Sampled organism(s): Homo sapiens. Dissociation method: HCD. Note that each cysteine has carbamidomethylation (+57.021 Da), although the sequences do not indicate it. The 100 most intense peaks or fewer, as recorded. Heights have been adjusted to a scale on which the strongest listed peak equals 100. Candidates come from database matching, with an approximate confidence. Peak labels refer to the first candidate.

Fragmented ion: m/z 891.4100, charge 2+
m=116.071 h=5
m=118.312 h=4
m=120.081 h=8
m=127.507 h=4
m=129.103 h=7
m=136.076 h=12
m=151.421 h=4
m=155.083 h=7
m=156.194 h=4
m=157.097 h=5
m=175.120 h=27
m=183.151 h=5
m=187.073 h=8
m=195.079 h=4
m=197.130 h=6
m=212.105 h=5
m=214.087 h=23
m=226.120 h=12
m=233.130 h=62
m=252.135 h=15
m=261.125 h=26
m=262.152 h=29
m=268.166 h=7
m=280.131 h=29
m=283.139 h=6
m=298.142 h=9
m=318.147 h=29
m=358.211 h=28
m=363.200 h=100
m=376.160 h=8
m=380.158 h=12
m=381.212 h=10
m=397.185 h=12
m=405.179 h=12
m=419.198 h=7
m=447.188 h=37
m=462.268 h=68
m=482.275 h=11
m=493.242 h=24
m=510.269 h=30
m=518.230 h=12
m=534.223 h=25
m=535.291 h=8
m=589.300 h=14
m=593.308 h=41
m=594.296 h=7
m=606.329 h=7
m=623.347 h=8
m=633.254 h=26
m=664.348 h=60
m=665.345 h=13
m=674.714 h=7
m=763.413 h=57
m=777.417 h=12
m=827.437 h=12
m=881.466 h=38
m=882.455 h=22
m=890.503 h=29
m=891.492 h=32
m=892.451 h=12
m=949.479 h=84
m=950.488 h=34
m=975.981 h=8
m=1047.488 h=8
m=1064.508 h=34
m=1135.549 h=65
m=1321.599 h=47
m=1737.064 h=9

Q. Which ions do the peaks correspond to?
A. 175.12 y1 +R | 262.15 y2 +S | 363.20 y3 +T | 462.27 y4 +V | 593.31 y5 +M | 664.35 y6 +A | 763.41 y7 +V | 949.48 y9 +GE | 1064.51 y10 +D | 1135.55 y11 +A | 1321.60 y13 +GE | 298.14 b3 +(ac)-ASP | 518.23 b5 +YG | 1047.49 y10-NH3 | 280.13 b3-H2O | 187.07 int(GE) | 233.13 int(PY-CO) | 261.13 int(PY) | 318.15 int(PYG) | 405.18 int(SPYG) | 419.20 int(MVTS) | 447.19 int(PYGE) | 633.25 int(PYGEAD) | 136.08 immonium Y | 665.35 y6+i | 950.49 y9+i

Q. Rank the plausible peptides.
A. (ac)-ASPYGEADGEVAMVTSR
ID confidence: 99%

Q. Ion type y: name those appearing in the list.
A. y1, y2, y3, y4, y5, y6, y7, y9, y10, y11 and y13.

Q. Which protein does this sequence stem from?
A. Transcription factor SOX-5 (SOX5, P35711), residues 20 to 36.